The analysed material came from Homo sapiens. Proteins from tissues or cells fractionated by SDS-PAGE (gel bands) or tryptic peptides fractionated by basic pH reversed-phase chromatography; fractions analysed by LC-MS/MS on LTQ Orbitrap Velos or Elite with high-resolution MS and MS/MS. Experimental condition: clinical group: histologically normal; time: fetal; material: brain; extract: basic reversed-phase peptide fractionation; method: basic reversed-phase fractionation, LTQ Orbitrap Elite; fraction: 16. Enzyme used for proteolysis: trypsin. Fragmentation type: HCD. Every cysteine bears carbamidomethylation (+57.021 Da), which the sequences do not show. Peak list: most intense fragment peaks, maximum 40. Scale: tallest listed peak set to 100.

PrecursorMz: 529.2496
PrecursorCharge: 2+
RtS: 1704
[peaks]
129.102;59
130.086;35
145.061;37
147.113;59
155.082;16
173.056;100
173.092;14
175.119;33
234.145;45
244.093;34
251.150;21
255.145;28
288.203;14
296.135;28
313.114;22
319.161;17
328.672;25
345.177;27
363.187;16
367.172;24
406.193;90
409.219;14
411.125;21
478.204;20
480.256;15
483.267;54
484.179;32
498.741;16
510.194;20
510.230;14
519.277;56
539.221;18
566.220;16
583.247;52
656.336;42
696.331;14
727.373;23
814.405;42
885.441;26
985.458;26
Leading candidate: (carb)-EASAHISGDK
Confidence in the match: very high
Runners-up: none
Elemental formula: C42H68N14O18; Monoisotopic mass: 1056.4836 Da; Precursor error: +1.0 ppm; Bonds covered: 8 of 9; Protein match: Microtubule-associated protein 2 (MAP2, P11137); Residues: 934-943; Organism: Homo sapiens; Observed mass: 1056.485 Da
Fragment assignments: y1+ (147.113), y3+ (319.161), y4+ (406.193), y5+ (519.277), y6+ (656.336), y6++ (328.672), y7+ (727.373), y8+ (814.405), y9+ (885.441), b1+ (173.056), b2+ (244.093), b5+ (539.221), y1-H2O+ (129.102), y1-NH3+ (130.086), b3-H2O+ (313.114), a1+ (145.061), internal HI (251.150), internal SAH (296.135), internal ASAH (367.172), internal SAHI (409.219)